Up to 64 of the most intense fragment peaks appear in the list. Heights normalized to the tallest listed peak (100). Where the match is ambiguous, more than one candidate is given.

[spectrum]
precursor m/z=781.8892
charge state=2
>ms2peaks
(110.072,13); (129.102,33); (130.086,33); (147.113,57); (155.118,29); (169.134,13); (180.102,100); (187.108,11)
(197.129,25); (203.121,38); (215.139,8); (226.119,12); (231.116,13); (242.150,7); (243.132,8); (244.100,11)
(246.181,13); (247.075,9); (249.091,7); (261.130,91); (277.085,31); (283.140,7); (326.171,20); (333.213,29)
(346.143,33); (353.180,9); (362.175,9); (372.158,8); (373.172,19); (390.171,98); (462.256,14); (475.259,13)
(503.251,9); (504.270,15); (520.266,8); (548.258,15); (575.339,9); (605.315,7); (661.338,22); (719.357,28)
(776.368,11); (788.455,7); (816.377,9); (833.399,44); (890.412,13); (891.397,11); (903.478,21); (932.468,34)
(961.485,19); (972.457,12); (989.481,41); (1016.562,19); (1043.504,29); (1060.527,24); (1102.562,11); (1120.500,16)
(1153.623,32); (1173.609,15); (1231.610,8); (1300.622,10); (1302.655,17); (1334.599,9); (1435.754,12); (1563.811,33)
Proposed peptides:
1) IM[Oxidation]EIQVNGGTIEDK | very strong, 99%
Molecular formula: C65H111N17O25S
Precursor error: -1.2 ppm
Backbone bonds with an ion: 9 of 13
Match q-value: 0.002
Annotation: 129.102 y1-H2O, 130.086 y1-NH3, 147.113 y1, 197.129 b2-CH4SO, 261.130 b2, 326.171 b3-CH4SO, 362.175 a3, 372.158 b3-H2O, 373.172 y3-H2O, 390.171 b3, 475.259 a4, 503.251 b4, 504.270 y4, 605.315 y5, 719.357 y7, 816.377 y8-NH3, 833.399 y8, 932.468 y9, 1043.504 y10-NH3, 1060.527 y10, 1173.609 y11, 1302.655 y12

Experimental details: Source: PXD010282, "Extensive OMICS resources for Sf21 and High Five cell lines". Species in the dataset: Spodoptera frugiperda and Trichoplusia ni. Experimental condition: strain: Sf21; material: cells; extract: tryptic peptides, high pH reversed-phase prefractionated; method: MaxQuant Andromeda peak list, HCD FTMS. The digestion used trypsin. Peaks come from MaxQuant's processed lists, in which most multiply charged fragments are given as 1+.